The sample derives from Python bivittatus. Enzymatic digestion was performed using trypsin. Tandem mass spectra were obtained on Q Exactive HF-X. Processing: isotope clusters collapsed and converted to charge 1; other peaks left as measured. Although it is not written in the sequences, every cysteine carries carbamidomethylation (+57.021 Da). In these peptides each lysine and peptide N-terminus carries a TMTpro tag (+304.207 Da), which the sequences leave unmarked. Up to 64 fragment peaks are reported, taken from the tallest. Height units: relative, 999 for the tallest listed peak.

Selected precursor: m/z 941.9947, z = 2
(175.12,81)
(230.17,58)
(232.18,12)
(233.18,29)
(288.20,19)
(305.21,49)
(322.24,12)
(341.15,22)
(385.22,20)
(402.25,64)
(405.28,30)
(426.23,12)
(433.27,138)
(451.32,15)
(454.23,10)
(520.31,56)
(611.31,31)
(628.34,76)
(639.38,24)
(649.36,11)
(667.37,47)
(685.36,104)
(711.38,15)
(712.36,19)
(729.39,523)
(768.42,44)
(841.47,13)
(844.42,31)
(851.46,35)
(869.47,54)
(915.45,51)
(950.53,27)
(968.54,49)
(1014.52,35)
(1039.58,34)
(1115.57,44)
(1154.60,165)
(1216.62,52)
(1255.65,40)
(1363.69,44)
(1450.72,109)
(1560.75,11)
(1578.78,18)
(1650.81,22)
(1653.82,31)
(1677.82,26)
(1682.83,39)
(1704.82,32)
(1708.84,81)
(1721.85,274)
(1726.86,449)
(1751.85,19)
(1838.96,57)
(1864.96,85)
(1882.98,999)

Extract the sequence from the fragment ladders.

The precursor at m/z 941.9947 with charge 2+ has a neutral mass of 1881.975 Da.

y series, read from the C-terminus, starting from water plus a proton (19.018):
y1 175.12: +156.10 = R
y2 288.20: +113.08 = L/I
y3 402.25: +114.05 = N
y5 628.34: +226.09 = maybe E + P; order not shown
y6 729.39: +101.05 = T
y7 844.42: +115.03 = D
y8 915.45: +71.03 = A
y9 1014.52: +99.07 = V
y10 1115.57: +101.05 = T
y11 1216.62: +101.05 = T
y12 1363.69: +147.07 = F
y13 1450.72: +87.03 = S
How far from the last y ion to MH+? 432.26 = Q with the terminal +304.21

b series read N-terminus first; origin at a proton (1.007):
b1 433.27: +432.26 = Q with the terminal +304.21
b2 520.31: +87.04 = S
b3 667.37: +147.06 = F
b4 768.42: +101.05 = T
b5 869.47: +101.05 = T
b6 968.54: +99.07 = V
b7 1039.58: +71.04 = A
b8 1154.60: +115.02 = D
b9 1255.65: +101.05 = T

So far the sequence reads QSFTTVADT(226.09 Da)NLR, with masses in place of the unread parts. Each L may be isoleucine.

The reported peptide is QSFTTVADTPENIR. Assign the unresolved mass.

Gap 226.09 -> PE (226.095)
The whole peptide comes to 1881.976 Da, against 1881.975 measured.

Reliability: 99%
Interpreted peaks: {"y1+": 175.12, "y2+": 288.20, "y3+": 402.25, "y5+": 628.34, "y6+": 729.39, "y7+": 844.42, "y8+": 915.45, "y9+": 1014.52, "y10+": 1115.57, "y11+": 1216.62, "y12+": 1363.69, "y13+": 1450.72, "b1+": 433.27, "b2+": 520.31, "b3+": 667.37, "b4+": 768.42, "b5+": 869.47, "b6+": 968.54, "b7+": 1039.58, "b8+": 1154.60, "b9+": 1255.65, "y3-NH3+": 385.22, "y5-NH3+": 611.31, "y6-H2O+": 711.38, "y6-NH3+": 712.36, "b3-H2O+": 649.36, "b5-H2O+": 851.46, "b6-H2O+": 950.53, "a1+": 405.28, "a3+": 639.38, "a5+": 841.47, "prec+": 1882.98, "internal-PEN": 341.15, "internal-PENI": 454.23, "whole tag": 305.21}